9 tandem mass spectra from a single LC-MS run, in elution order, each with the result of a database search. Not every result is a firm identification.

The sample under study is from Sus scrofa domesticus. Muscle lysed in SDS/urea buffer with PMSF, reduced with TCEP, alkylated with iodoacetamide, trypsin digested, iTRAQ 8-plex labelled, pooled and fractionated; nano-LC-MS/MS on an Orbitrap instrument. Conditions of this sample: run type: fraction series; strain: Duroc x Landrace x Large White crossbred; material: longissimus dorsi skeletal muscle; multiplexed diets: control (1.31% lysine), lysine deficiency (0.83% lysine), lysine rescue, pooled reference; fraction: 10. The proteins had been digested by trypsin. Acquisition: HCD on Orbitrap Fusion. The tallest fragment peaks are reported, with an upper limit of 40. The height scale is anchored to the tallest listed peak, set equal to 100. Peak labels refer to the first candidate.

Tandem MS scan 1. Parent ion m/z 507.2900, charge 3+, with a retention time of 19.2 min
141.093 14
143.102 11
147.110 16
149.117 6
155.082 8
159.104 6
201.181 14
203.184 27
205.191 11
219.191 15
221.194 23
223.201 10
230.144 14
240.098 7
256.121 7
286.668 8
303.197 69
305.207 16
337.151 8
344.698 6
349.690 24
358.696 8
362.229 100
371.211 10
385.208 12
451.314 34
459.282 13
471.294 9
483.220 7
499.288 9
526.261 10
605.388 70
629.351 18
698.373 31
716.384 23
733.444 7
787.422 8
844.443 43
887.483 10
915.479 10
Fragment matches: [(451.314, "y1 +K[+304.2054]"), (605.388, "y3 +PG"), (303.197, "y3++"), (733.444, "y5 +GA"), (362.229, "b1 +[+304.2054]-G"), (459.282, "b2 +P"), (629.351, "b4 +P[+15.9949]G"), (716.384, "b5 +S"), (787.422, "b6 +A"), (844.443, "b7 +G"), (915.479, "b8 +A"), (698.373, "b5-H2O"), (887.483, "a8"), (155.082, "int PG")]
Best candidate: [+304.2054]-GPP[+15.9949]GSAGAPGK[+304.2054]
Probability correct: 0.75
Next best: none
Neutral mass: 1518.848 Da

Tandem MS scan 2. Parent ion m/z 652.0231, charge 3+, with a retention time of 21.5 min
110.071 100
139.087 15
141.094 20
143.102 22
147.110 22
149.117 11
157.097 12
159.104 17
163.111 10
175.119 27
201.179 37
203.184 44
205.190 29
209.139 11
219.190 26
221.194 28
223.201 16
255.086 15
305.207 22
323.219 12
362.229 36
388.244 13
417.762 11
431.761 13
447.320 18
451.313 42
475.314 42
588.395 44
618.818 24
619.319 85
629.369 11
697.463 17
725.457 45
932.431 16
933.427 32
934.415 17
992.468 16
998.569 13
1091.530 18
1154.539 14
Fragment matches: [(451.313, "y1 +K[+304.2054]"), (992.468, "y5"), (1091.530, "y6 +V"), (362.229, "b1 +[+304.2054]-G"), (475.314, "b2 +I"), (588.395, "b3 +I"), (725.457, "b4 +H"), (431.761, "b5++ +H"), (618.818, "b8++ +VC[+57.0215]D"), (447.320, "a2"), (110.071, "imm(H)"), (305.207, "cleaved tag"), (619.319, "b8++ isotope")]
Best candidate: [+304.2054]-GIIHHVC[+57.0215]DEHK[+304.2054] via the M+1 peak
Probability correct: 0.99
Next best: none
Modifications: an iTRAQ 8-plex tag on the N-terminus, carbamidomethylation on C7 and an iTRAQ 8-plex tag on K11
Neutral mass: 1953.047 Da (M+1 peak)
Order not shown by the fragments: C7-D8, E9-H10

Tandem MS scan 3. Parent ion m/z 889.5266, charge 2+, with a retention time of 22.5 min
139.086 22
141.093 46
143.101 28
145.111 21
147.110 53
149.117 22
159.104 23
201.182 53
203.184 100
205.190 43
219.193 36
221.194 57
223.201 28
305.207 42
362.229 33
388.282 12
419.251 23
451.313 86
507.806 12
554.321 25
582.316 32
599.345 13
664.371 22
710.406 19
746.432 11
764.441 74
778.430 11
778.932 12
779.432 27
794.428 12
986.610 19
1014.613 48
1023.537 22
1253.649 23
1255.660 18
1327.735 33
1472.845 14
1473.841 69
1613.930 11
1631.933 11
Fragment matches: [(451.313, "y1 +K[+304.2054]"), (764.441, "y4 +PTD"), (362.229, "b1 +[+304.2054]-G"), (419.251, "b2 +G"), (582.316, "b3 +Y"), (1014.613, "b4 +K[+304.2054]"), (507.806, "b4++"), (1327.735, "b7 +PTD"), (664.371, "b7++"), (746.432, "y4-H2O"), (554.321, "a3"), (986.610, "a4"), (305.207, "cleaved tag")]
Best candidate: [+304.2054]-GGYK[+304.2054]PTDK[+304.2054]
Probability correct: 0.95
Next best: none
Modifications: an iTRAQ 8-plex tag on the N-terminus, an iTRAQ 8-plex tag on K4 and an iTRAQ 8-plex tag on K8
Protein's organism: Sus scrofa
Neutral mass: 1777.039 Da
Order not shown by the fragments: P5-D7

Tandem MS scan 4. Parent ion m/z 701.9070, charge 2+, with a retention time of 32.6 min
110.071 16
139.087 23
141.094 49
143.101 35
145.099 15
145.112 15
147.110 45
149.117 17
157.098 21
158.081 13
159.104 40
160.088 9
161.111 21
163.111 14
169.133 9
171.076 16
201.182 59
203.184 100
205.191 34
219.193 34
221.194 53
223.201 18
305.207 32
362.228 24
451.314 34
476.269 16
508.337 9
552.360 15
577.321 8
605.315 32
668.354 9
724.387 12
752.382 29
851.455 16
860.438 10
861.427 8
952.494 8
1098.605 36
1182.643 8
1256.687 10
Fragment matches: [(451.314, "y1 +K[+304.2054]"), (552.360, "y2 +T"), (362.228, "b1 +[+304.2054]-G"), (476.269, "b2 +N"), (605.315, "b3 +E"), (752.382, "b4 +F"), (851.455, "b5 +V"), (952.494, "b6 +T"), (577.321, "a3"), (724.387, "a4"), (305.207, "cleaved tag")]
Best candidate: [+304.2054]-GNEFVTK[+304.2054]
Probability correct: 0.99
Next best: none
Modifications: an iTRAQ 8-plex tag on the N-terminus and an iTRAQ 8-plex tag on K7
Neutral mass: 1401.799 Da
Order not shown by the fragments: none

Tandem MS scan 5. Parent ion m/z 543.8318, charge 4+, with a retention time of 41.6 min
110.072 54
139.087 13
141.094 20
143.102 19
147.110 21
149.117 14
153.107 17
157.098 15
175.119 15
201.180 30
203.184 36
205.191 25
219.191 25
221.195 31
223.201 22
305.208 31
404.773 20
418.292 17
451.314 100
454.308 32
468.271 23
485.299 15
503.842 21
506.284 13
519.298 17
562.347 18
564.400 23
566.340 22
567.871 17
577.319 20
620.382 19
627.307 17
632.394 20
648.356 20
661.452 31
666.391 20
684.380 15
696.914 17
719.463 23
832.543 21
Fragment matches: [(451.314, "y1 +K[+304.2054]"), (404.773, "b2++ +[+304.2054]-K[+304.2054]A"), (454.308, "b3++ +V"), (503.842, "b4++ +V"), (567.871, "b5++ +Q"), (632.394, "b6++ +E"), (696.914, "b7++ +E"), (562.347, "y2-NH3"), (305.208, "cleaved tag")]
Best candidate: [+304.2054]-K[+304.2054]AVVQEEISQK[+304.2054] via the M+1 peak
Probability correct: 0.99
Next best: none
Modifications: an iTRAQ 8-plex tag on the N-terminus, an iTRAQ 8-plex tag on K1 and an iTRAQ 8-plex tag on K11
Neutral mass: 2171.298 Da (M+1 peak)
Order not shown by the fragments: K1-A2, I8-Q10

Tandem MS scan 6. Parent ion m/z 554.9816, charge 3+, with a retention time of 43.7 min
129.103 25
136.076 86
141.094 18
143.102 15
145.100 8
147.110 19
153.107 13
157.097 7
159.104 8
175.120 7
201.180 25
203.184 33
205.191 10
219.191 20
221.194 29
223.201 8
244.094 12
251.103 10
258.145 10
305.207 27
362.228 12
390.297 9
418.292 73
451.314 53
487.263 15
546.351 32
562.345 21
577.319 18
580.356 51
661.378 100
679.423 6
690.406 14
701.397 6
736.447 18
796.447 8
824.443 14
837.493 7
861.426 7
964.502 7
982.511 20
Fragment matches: [(451.314, "y1 +K[+304.2054]"), (580.356, "y2 +E"), (679.423, "y3 +V"), (736.447, "y4 +G"), (837.493, "y5 +T"), (418.292, "b1 +[+304.2054]-L"), (546.351, "b2 +Q"), (661.378, "b3 +D"), (824.443, "b4 +Y"), (982.511, "b6 +TG"), (562.345, "y2-H2O"), (964.502, "b6-H2O"), (390.297, "a1"), (796.447, "a4"), (129.103, "int GV-CO"), (157.097, "int GV"), (258.145, "int TGV"), (136.076, "imm(Y)")]
Best candidate: [+304.2054]-LQDYTGVEK[+304.2054] via the M+2 peak
Probability correct: 0.99
Next best: none
Modifications: an iTRAQ 8-plex tag on the N-terminus and an iTRAQ 8-plex tag on K9
Neutral mass: 1661.923 Da (M+2 peak)
Order not shown by the fragments: none

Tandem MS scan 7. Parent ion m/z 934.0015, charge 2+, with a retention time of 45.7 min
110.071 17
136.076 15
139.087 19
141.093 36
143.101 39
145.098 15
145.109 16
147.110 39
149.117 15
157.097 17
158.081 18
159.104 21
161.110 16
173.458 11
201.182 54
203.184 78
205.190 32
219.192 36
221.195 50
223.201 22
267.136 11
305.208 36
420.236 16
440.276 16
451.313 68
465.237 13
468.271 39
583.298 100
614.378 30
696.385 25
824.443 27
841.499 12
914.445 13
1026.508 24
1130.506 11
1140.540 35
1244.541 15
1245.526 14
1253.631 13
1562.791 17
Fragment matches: [(451.313, "y1 +K[+304.2054]"), (614.378, "y2 +Y"), (841.499, "y4 +NL"), (468.271, "b1 +[+304.2054]-Y"), (583.298, "b2 +D"), (696.385, "b3 +L"), (824.443, "b4 +Q"), (1026.508, "b6 +SD"), (1140.540, "b7 +N"), (1253.631, "b8 +L"), (440.276, "a1"), (136.076, "imm(Y)"), (305.208, "cleaved tag")]
Best candidate: [+304.2054]-YDLQSDNLYK[+304.2054]
Probability correct: 0.50
Next best: [+304.2054]-YDLQSDNIYK[+304.2054] (0.50)
These differ only by I and L, which have the same mass.
Neutral mass: 1865.988 Da

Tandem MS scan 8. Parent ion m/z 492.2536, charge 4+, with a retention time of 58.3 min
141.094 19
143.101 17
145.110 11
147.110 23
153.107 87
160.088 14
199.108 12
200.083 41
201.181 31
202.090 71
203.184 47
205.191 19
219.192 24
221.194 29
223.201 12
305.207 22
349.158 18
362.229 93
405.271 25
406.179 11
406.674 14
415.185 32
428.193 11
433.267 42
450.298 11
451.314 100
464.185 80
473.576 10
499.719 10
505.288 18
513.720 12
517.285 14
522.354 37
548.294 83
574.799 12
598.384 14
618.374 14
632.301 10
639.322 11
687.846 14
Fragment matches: [(451.314, "y1 +K[+304.2054]"), (598.384, "y2 +F"), (362.229, "b1 +[+304.2054]-G"), (433.267, "b2 +A"), (548.294, "b3 +D"), (405.271, "a2"), (305.207, "cleaved tag")]
Best candidate: [+304.2054]-GADPEDVITGAFK[+304.2054] with a calcium ion in place of two protons (+37.947 Da) (unlocalised)
Probability correct: 0.40
Next best: none
Neutral mass: 1964.985 Da

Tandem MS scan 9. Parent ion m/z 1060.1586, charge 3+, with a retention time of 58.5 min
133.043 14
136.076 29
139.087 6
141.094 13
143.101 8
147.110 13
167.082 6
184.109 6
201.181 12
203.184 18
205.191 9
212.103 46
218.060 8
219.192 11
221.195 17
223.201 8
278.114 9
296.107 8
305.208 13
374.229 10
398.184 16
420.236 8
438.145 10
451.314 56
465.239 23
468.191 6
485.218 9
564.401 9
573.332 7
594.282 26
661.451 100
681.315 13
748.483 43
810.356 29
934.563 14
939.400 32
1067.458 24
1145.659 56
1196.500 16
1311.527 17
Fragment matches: [(451.314, "y1 +K[+304.2054]"), (564.401, "y2 +L"), (661.451, "y3 +P"), (748.483, "y4 +S"), (934.563, "y5 +W"), (1145.659, "y7 +PN"), (573.332, "y7++"), (465.239, "b1 +[+304.2054]-C[+57.0215]"), (594.282, "b2 +E"), (681.315, "b3 +S"), (810.356, "b4 +E"), (939.400, "b5 +E"), (1067.458, "b6 +Q"), (1196.500, "b7 +E"), (1311.527, "b8 +D"), (184.109, "int PN-CO"), (212.103, "int PN"), (218.060, "int GC[+57.0215]"), (278.114, "int YN"), (438.145, "int C[+57.0215]YN"), (133.043, "imm(C(cam))"), (136.076, "imm(Y)")]
Best candidate: [+304.2054]-C[+57.0215]ESEEQEDGGGC[+57.0215]YNIPNWSPLK[+304.2054] via the M+1 peak
Probability correct: 0.95
Next best: [+304.2054]-C[+57.0215]ESEEQEDGGGC[+57.0215]YN[+0.9840]IPNWSPLK[+304.2054] (0.05)
A deamidated peptide is hard to tell from a heavier isotope of the unmodified one.
Modifications: an iTRAQ 8-plex tag on the N-terminus, carbamidomethylation on C1, carbamidomethylation on C12 and an iTRAQ 8-plex tag on K22
Neutral mass: 3177.454 Da (M+1 peak)
Order not shown by the fragments: G9-I15, P16-N17